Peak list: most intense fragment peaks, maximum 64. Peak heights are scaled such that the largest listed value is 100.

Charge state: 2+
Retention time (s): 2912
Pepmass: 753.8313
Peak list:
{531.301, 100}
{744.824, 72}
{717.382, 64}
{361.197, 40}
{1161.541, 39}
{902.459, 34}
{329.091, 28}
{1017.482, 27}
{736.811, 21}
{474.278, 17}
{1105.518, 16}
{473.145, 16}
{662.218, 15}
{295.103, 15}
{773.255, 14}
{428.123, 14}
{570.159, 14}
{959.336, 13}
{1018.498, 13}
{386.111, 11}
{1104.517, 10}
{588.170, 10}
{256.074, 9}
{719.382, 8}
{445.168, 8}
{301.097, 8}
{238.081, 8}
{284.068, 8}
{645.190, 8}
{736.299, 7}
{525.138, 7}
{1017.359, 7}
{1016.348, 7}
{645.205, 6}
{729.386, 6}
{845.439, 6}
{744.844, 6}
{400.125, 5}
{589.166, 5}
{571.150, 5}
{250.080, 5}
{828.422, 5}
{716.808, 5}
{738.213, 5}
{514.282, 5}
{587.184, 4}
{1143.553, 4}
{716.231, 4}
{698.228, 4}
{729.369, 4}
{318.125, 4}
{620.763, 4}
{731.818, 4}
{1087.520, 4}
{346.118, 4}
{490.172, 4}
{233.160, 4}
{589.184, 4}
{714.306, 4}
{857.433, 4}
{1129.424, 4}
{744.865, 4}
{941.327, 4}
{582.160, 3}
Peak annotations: y2 +WR (361.197), y3 +L (474.278), y4 +G (531.301), y5 +W (717.382), y6 +Q (845.439), y7 +G (902.459), y8 +D (1017.482), y9 +S (1104.517), y10 +G (1161.541), b2 +[+57.0215]-QC[+57.0215] (346.118), b4 +GS (490.172), b6 +DG (662.218), y4-NH3 (514.282), y6-NH3 (828.422), b2-NH3 (329.091), b3-NH3 (386.111), b4-NH3 (473.145), b5-H2O (587.184), b5-NH3 (588.170), b6-NH3 (645.190), b7-NH3 (773.255), b8-NH3 (959.336), b9-NH3 (1016.348), b10-NH3 (1129.424), a2 (318.125), precursor-H2O++ (744.824), b9-NH3 iso1 (1017.359)
Ranking:
- [+57.0215]-QC[+57.0215]GSDGQWGLWR (45%)
- anything else (55%)

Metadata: Material from Homo sapiens was analysed. Conditions of this sample: strain: FreeStyle 293-F; material: cells; treatment: GIP (1-42); dose: 1 µM; time: 10 min. The sample was digested using trypsin.